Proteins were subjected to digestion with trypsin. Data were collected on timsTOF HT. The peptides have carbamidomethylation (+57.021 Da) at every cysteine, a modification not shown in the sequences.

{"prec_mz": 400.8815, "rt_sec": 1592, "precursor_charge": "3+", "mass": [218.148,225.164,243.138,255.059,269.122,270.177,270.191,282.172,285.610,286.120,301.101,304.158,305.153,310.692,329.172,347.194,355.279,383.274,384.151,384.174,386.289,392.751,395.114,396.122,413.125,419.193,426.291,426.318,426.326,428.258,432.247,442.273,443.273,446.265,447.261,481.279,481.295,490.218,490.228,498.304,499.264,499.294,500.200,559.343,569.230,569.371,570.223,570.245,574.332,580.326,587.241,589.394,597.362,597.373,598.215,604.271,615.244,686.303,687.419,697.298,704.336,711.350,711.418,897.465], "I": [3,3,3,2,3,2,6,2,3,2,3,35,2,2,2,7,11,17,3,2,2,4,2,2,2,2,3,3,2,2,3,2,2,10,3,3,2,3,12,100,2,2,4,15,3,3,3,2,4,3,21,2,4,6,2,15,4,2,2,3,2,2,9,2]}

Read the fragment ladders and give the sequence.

The precursor has m/z 400.8815 and charge 3+, which gives a neutral mass of 1199.623 Da.

Start at 19.018 (water plus a proton) and follow the y series from the C-terminus:
y2 304.158: +285.140 = maybe E + R, or V + W; order not shown
y3 419.193: +115.035 = D
y4 490.228: +71.035 = A
y5 604.271: +114.043 = N
Final y -> MH+: 596.36 = unidentified residues

b series from the N-terminal end, starting value H+ (1.007):
b2 270.191: +269.184 = maybe L/I + R; order not shown
b3 383.274: +113.083 = L/I
b4 498.304: +115.030 = D
b5 597.373: +99.069 = V
b6 711.418: +114.045 = N
b8 897.465: +186.047 = maybe A + D, or E + G; order not shown
From the last b ion up to MH+ less water: 285.15 = maybe E + R, or V + W; order not shown

The steps fix [269.184]LDVNAD[285.140], where a mass stands for residues that they leave open. Any L could be I.

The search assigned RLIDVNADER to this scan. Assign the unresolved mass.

The gap of 269.184 is RL, calculated 269.185.
The gap of 285.140 is ER, calculated 285.144.
Total: 1199.626 Da calculated, 1199.623 Da from the precursor.

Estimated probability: 99%
Peak annotations:
498.304  b4
304.158  y2
587.241  y5-NH3
383.274  b3
604.271  y5
490.228  y4
355.279  a3
711.418  b6
597.373  b5
270.191  b2
481.279  b4-NH3
419.193  y3
897.465  b8
686.303  y6-NH3